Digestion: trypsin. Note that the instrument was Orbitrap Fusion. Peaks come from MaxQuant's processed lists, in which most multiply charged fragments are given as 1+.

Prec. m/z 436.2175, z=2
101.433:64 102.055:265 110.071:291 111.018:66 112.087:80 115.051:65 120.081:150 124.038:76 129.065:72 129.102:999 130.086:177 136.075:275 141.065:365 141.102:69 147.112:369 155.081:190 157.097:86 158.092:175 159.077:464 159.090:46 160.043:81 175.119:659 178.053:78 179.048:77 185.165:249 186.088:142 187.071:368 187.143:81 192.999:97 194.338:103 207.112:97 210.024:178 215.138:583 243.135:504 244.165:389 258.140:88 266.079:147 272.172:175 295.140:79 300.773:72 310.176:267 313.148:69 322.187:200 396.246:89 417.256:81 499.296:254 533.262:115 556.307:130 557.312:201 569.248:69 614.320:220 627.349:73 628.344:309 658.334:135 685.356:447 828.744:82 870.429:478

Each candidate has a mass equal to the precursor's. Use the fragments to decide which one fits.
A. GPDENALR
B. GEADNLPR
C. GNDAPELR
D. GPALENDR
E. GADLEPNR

Answer: B

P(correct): 0.98
Peak annotations:
102.055 E immonium
112.087 R-17 immonium
158.092 y1-17
159.077 a2
175.119 y1
187.071 b2
272.172 y2
499.296 y4
614.320 y5
685.356 y6